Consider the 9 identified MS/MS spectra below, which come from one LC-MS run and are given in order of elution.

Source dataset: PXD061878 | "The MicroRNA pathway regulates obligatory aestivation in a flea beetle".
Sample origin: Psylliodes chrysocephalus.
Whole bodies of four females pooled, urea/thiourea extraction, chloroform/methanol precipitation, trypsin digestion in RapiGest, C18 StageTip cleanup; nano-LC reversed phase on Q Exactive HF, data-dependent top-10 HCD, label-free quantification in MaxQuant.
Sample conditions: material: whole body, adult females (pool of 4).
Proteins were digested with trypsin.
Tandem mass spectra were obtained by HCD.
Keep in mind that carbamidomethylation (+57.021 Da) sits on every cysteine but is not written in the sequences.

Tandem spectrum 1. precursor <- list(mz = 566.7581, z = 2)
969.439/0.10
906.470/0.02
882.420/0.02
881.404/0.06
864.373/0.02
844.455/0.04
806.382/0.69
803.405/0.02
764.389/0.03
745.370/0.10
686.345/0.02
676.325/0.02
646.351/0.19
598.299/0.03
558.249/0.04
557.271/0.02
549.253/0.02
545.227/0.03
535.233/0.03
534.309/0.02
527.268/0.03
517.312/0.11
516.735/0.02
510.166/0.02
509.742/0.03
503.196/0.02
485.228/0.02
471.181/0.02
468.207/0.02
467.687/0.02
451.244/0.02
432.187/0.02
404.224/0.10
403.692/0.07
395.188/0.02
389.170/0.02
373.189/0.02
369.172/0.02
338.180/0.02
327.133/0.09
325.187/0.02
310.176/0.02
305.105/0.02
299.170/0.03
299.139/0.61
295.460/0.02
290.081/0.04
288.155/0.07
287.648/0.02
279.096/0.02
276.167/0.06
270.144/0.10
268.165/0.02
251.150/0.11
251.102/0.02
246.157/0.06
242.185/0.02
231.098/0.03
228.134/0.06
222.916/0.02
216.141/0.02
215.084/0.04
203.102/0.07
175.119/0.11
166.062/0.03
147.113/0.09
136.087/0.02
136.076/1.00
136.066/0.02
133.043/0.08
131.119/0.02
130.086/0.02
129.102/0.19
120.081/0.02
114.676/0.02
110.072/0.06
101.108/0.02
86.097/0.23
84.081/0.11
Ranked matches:
- YYCEIQTR	almost certain, 99%
Mods: only the fixed ones
Molecular formula: C49H73N13O16S
Theoretical neutral mass: 1131.5019 Da
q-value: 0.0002
Species: Psylliodes chrysocephalus
Measured neutral mass: 1131.502 Da
Ion assignments:
Imm-L/I	86.097
Imm-C(cam)	133.043
Imm-Y	136.076
y1	175.119
y2	276.167
internal-CE	290.081
a2	299.139
b2	327.133
y6++	403.692
y3	404.224
y7++	485.228
y4	517.312
precursor-NH3++	558.249
y5	646.351
y6	806.382
y7	969.439

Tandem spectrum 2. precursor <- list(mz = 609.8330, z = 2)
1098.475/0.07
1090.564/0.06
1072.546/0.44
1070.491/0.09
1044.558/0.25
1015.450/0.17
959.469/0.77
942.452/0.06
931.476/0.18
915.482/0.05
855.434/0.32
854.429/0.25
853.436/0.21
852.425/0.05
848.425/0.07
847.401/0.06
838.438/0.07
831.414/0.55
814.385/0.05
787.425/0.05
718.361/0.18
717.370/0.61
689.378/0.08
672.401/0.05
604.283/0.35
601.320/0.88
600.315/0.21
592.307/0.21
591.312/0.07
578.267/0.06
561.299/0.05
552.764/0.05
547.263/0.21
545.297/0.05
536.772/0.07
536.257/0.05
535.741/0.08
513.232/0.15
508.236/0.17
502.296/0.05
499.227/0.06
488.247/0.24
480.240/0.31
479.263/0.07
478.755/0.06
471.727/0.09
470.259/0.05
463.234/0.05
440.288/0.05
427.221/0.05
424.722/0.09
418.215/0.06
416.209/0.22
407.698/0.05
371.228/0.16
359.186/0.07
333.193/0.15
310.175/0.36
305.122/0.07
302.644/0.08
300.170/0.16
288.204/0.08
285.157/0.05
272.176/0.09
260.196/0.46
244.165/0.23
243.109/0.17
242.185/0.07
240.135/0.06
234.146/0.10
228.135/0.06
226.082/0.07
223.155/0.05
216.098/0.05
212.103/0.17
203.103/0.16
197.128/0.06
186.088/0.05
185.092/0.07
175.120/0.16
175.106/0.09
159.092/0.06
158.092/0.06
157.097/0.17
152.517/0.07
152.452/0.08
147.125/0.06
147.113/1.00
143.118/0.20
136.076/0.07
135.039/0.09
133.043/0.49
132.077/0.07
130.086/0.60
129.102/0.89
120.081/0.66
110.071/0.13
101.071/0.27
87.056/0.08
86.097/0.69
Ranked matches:
- RFNEGLNQLK	almost certain, 99%
Mods: none
Molecular formula: C53H87N17O16
Theoretical neutral mass: 1217.6517 Da
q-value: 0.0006
Species: Psylliodes chrysocephalus
Measured neutral mass: 1217.651 Da
Ion assignments:
Imm-L/I	86.097
Imm-N	87.056
Imm-Q	101.071
Imm-F	120.081
y1-H2O	129.102
y1-NH3	130.086
y1	147.113
internal-LN	228.135
y2-H2O	242.185
internal-NQ	243.109
y2	260.196
internal-GLN	285.157
b5++	302.644
b6++	359.186
y3-NH3	371.228
b7-NH3++	407.698
b7++	416.209
b3	418.215
b8-NH3++	471.727
b8++	480.240
y4	502.296
b9++	536.772
b4	547.263
precursor-NH3++	601.320
b5	604.283
y6	672.401
b6	717.370
b7-NH3	814.385
b7	831.414
y8	915.482
a8	931.476
b8-NH3	942.452
b8	959.469
y9-H2O	1044.558
b9	1072.546

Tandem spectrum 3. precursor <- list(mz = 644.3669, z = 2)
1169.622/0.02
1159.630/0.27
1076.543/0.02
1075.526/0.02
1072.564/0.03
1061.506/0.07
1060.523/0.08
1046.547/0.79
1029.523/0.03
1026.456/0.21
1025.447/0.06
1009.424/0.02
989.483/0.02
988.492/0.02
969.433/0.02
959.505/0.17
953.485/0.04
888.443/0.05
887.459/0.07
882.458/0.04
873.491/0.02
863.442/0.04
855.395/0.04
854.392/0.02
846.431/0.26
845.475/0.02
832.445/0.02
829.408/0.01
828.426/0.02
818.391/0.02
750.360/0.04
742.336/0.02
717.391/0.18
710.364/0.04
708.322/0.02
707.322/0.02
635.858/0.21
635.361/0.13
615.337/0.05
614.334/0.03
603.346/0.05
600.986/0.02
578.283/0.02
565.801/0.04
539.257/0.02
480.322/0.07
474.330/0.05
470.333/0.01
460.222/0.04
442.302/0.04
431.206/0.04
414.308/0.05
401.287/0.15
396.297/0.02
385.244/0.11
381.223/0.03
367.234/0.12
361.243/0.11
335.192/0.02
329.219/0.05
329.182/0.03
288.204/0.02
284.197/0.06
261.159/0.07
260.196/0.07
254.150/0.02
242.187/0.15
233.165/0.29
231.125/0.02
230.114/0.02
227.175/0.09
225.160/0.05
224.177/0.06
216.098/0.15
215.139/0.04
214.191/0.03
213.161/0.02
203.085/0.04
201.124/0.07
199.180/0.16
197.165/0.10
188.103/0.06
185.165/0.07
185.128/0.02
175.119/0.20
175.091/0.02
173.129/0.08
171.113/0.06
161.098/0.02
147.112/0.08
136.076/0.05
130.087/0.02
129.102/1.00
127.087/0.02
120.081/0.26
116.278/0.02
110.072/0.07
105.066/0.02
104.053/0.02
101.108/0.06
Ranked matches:
- KLSIENSDLLR	almost certain, 99%
Mods: none
Molecular formula: C55H98N16O19
Theoretical neutral mass: 1286.7194 Da
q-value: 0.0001
Species: Psylliodes chrysocephalus
Measured neutral mass: 1286.719 Da
Ion assignments:
a1	101.108
y1	175.119
a2	214.191
b2-H2O	224.177
b2-NH3	225.160
b2	242.187
y2	288.204
b3	329.219
y3	401.287
a4	414.308
b4	442.302
y5	603.346
precursor-H2O++	635.361
precursor-NH3++	635.858
y6	717.391
y7-H2O	828.426
y7-NH3	829.408
y7	846.431
y9-NH3	1029.523
y9	1046.547
y10	1159.630

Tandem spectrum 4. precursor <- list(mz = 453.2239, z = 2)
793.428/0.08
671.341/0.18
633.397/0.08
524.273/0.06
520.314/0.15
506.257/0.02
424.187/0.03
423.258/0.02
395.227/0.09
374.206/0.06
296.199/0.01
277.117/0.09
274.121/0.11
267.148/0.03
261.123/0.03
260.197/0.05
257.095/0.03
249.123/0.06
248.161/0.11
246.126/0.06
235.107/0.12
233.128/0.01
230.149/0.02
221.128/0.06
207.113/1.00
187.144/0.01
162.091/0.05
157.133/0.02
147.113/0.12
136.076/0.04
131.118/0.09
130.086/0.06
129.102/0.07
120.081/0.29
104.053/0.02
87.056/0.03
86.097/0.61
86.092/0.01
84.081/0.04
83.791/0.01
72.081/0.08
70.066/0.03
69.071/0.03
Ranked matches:
- SFFEFTK	almost certain, 99%
Mods: none
Molecular formula: C45H60N8O12
Theoretical neutral mass: 904.4331 Da
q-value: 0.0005
Species: Psylliodes chrysocephalus
Measured neutral mass: 904.433 Da
Ion assignments:
Imm-K-NH3	84.081
Imm-F	120.081
y1-H2O	129.102
y1-NH3	130.086
y1	147.113
a2	207.113
internal-FT-CO	221.128
y2-H2O	230.149
b2	235.107
y2	248.161
internal-FT	249.123
internal-FE	277.117
y3	395.227
internal-FFE	424.187
y4-H2O	506.257
y4	524.273
y5	671.341
Probably mixed in: ICLPYLK (2+), giving y2 260.197, b2 274.121, y3 423.258, y4 520.314, y5 633.397, y6 793.428

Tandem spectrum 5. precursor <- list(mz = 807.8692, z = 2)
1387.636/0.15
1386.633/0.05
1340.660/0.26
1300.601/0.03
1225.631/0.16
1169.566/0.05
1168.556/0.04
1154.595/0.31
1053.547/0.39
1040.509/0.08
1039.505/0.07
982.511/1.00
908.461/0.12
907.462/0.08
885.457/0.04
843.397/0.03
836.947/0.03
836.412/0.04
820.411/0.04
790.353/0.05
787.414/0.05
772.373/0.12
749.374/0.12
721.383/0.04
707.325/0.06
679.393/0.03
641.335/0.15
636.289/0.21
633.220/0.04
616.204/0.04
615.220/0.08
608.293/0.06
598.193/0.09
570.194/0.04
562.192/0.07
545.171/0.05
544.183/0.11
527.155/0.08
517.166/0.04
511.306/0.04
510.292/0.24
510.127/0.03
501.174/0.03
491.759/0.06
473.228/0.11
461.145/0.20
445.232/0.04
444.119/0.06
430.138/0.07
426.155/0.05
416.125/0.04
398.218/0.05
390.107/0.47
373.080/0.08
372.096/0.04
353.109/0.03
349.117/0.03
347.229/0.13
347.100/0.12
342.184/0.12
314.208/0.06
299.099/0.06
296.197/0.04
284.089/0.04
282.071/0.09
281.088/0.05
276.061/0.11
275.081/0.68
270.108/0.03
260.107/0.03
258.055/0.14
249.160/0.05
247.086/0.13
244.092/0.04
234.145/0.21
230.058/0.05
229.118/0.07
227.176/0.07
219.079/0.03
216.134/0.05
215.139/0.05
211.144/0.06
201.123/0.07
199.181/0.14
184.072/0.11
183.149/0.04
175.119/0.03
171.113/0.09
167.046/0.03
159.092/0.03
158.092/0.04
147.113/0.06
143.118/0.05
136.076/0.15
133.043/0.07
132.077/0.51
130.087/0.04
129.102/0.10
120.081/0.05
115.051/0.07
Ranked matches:
- NCDATAPLMMYISK	almost certain, 99%
Mods: only the fixed ones
Molecular formula: C68H111N17O22S3
Theoretical neutral mass: 1613.7252 Da
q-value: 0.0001
Species: Psylliodes chrysocephalus
Measured neutral mass: 1613.724 Da
Ion assignments:
y1-H2O	129.102
y1-NH3	130.087
Imm-C(cam)	133.043
Imm-Y	136.076
y1	147.113
internal-PL-CO	183.149
internal-IS	201.123
internal-PL	211.144
y2-H2O	216.134
y2	234.145
a2	247.086
b2-NH3	258.055
b2	275.081
internal-PLM	342.184
internal-CDA	347.100
y3	347.229
b3-H2O	372.096
b3-NH3	373.080
b3	390.107
internal-MMY	426.155
b4-NH3	444.119
b4	461.145
internal-PLMM	473.228
y8++	491.759
y4	510.292
b5-H2O	544.183
b5-NH3	545.171
b5	562.192
b6-H2O	615.220
b6-NH3	616.204
internal-PLMMY	636.289
y5	641.335
internal-PLMMYI	749.374
y6	772.373
y7	885.457
y8	982.511
y9	1053.547
y10	1154.595
y11	1225.631
y12	1340.660

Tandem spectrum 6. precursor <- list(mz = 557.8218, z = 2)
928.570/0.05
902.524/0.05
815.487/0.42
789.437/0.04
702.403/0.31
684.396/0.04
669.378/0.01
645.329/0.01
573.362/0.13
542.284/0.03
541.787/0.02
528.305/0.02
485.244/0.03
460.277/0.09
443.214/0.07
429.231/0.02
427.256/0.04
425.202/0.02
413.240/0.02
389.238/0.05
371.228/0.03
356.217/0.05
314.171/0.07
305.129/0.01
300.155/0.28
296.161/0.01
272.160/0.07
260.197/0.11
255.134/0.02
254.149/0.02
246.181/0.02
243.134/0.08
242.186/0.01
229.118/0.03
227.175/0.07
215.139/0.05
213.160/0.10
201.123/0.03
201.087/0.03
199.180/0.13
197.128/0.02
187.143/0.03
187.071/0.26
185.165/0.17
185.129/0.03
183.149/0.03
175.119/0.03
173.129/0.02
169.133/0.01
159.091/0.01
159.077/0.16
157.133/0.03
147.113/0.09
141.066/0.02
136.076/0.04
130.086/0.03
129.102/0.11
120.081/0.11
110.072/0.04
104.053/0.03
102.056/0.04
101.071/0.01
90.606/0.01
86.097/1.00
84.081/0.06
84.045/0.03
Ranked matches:
- DAIIEIAELK	almost certain, 99%
Mods: none
Molecular formula: C50H87N11O17
Theoretical neutral mass: 1113.6281 Da
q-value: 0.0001
Species: Psylliodes chrysocephalus
Measured neutral mass: 1113.629 Da
Ion assignments:
Imm-E-H2O	84.045
Imm-K-NH3	84.081
Imm-L/I	86.097
Imm-E	102.056
y1-H2O	129.102
y1-NH3	130.086
y1	147.113
internal-AI-CO	157.133
a2	159.077
internal-AI	185.129
b2	187.071
internal-II-CO	199.180
internal-AE	201.087
internal-IE-CO	215.139
internal-II	227.175
y2-H2O	242.186
internal-IE	243.134
y2	260.197
a3	272.160
internal-EIA-H2O	296.161
b3	300.155
internal-EIA	314.171
internal-IIE	356.217
y3-H2O	371.228
y3	389.238
b4	413.240
internal-AIIE	427.256
internal-EIAE	443.214
y4	460.277
b5	542.284
y5	573.362
y6-H2O	684.396
y6	702.403
y7	815.487
y8	928.570

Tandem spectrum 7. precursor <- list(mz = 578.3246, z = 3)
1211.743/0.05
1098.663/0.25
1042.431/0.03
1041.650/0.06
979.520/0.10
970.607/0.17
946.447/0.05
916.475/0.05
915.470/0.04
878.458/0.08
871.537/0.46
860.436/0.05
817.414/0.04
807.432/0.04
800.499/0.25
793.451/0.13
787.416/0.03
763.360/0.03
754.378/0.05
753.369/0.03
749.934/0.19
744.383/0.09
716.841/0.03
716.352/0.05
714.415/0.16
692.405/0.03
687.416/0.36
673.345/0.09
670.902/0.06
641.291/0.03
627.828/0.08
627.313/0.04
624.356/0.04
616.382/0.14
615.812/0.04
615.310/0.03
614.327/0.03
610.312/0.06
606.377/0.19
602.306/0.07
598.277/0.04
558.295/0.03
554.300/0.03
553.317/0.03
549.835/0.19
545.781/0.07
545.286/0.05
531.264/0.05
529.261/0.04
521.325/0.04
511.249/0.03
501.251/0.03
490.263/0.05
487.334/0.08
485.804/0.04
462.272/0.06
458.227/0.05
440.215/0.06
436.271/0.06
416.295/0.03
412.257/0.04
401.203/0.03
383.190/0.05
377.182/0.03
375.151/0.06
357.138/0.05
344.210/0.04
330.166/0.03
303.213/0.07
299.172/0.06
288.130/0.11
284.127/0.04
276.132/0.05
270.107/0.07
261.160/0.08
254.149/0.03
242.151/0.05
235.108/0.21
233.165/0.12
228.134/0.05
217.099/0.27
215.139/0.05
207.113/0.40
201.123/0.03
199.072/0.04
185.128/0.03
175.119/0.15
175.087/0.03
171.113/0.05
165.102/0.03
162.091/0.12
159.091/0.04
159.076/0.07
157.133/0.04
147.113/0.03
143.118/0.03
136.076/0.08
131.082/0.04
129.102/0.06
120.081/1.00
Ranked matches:
- FSASELGAVAIAEAIKR	almost certain, 99%
Mods: none
Molecular formula: C77H129N21O24
Theoretical neutral mass: 1731.9519 Da
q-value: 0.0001
Species: Psylliodes chrysocephalus
Measured neutral mass: 1731.952 Da
Ion assignments:
Imm-F	120.081
internal-SA-CO	131.082
internal-LG-CO	143.118
internal-AI-CO	157.133
internal-SA	159.076
internal-LG	171.113
y1	175.119
internal-AI	185.128
a2	207.113
b2-H2O	217.099
internal-GAV	228.134
b2	235.108
internal-LGA	242.151
internal-GAVA	299.172
y2	303.213
internal-SEL	330.166
y6++	344.210
internal-SASE	375.151
internal-ASEL	401.203
y3	416.295
y8++	436.271
y9++	485.804
y4	487.334
y10++	521.325
y11++	549.835
y12++	606.377
y5	616.382
y13++	670.902
y6	687.416
y14++	714.415
y15++	749.934
b8	763.360
y16++	793.451
y7	800.499
y8	871.537
y9	970.607
y10	1041.650
y11	1098.663
y12	1211.743
Probably mixed in: KYGLPEEEIFQTADLFEKR (4+), giving b4 462.272, y5 692.405, y6 807.432, b7 817.414, b8 946.447, y8 979.520

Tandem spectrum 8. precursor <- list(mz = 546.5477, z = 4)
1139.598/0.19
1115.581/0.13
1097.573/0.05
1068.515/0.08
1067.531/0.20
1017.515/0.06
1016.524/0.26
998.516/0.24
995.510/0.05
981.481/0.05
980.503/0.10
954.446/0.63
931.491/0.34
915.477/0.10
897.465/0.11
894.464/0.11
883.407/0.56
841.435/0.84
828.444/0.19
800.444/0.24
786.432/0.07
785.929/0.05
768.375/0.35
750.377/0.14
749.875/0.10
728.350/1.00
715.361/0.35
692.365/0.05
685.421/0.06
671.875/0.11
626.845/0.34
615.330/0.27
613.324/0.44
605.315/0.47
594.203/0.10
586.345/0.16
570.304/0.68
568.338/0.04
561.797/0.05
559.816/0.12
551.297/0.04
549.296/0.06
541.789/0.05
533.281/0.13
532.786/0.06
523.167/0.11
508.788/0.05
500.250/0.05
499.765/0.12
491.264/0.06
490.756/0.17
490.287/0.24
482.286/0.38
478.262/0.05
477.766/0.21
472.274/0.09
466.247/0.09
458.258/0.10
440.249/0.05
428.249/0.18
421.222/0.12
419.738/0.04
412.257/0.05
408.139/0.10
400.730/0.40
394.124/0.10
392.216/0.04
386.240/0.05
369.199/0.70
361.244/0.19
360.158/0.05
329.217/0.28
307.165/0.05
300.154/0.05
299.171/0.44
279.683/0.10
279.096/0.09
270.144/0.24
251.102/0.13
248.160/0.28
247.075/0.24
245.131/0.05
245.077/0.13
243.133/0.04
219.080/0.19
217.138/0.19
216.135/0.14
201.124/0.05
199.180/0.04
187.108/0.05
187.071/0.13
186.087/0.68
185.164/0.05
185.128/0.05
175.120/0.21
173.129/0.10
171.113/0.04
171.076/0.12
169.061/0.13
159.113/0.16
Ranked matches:
- KKEISVDMIGQILDMLGHR	almost certain, 99%
Mods: none
Molecular formula: C94H163N27O28S2
Theoretical neutral mass: 2182.1602 Da
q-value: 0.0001
Species: Psylliodes chrysocephalus
Measured neutral mass: 2182.162 Da
Ion assignments:
internal-SV-CO	159.113
internal-IG	171.113
internal-IS-CO	173.129
y1	175.120
internal-GQ	186.087
internal-SV	187.108
internal-IS	201.124
internal-MI-CO	217.138
internal-DM-CO	219.080
internal-EI	243.133
internal-MI	245.131
internal-DM	247.075
internal-IGQ	299.171
y5++	307.165
internal-DMI	360.158
y3	369.199
b3	386.240
b7-NH3++	392.216
b7++	400.730
internal-IGQI	412.257
y7++	421.222
b8++	466.247
y8++	477.766
y4	482.286
y13+++	500.250
y9-H2O++	532.786
y14+++	533.281
y9++	541.789
b10++	551.297
y10-NH3++	561.797
b5-H2O	568.338
y10++	570.304
y5	613.324
b11++	615.330
y11++	626.845
b12++	671.875
b6	685.421
y12++	692.365
y6	728.350
y13++	749.875
y13++ isotope	750.377
b14++	785.929
b14++ isotope	786.432
b7	800.444
y7	841.435
b8	931.491
y10	1139.598
Probably mixed in: SKIEQELSTVIADYDEITK (4+), giving b2 216.135, y2 248.160, b3 329.217, y3 361.244, b4 458.258, y4 490.287, y5 605.315, b6 715.361, y6 768.375, b7 828.444, y7 883.407, b8 915.477, y8 954.446, b9 1016.524, y9 1067.531

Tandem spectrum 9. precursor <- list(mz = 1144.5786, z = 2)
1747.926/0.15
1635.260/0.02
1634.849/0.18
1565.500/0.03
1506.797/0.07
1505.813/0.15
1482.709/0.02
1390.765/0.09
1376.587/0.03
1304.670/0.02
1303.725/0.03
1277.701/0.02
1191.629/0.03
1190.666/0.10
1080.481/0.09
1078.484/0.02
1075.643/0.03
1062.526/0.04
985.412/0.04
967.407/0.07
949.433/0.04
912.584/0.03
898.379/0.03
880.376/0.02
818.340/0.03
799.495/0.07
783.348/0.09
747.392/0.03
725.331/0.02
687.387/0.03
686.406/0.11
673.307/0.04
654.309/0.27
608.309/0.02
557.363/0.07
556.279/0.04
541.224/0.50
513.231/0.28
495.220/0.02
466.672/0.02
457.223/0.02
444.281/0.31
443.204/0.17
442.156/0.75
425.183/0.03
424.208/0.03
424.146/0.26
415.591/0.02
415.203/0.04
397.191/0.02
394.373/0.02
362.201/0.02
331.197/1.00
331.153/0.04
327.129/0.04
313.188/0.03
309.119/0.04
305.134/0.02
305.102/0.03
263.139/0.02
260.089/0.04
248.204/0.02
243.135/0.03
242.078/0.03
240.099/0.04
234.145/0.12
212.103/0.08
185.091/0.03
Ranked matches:
- [Gln->pyro-Glu]-QAGSDVLEDSIDYLLELLPSK	almost certain, 99%
Mods: cyclisation to pyroglutamate on the N-terminus
Molecular formula: C102H162N22O37
Theoretical neutral mass: 2287.1471 Da
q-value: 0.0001
Species: Psylliodes chrysocephalus
Measured neutral mass: 2287.143 Da
Ion assignments:
internal-PS	185.091
a3	212.103
y2	234.145
b3	240.099
internal-GSD-H2O	242.078
internal-LE	243.135
internal-GSD	260.089
b4-H2O	309.119
y3-H2O	313.188
b4	327.129
y3	331.197
b5-H2O	424.146
b5	442.156
y4	444.281
a6	513.231
b6	541.224
y5	557.363
b7	654.309
y6	686.406
y12-NH3++	687.387
b8	783.348
y7	799.495
b9-H2O	880.376
b9	898.379
y8	912.584
b10-H2O	967.407
b10	985.412
y9	1075.643
b11-H2O	1080.481
y10	1190.666
b13	1376.587
y12	1390.765
y13	1505.813
y14	1634.849
y15	1747.926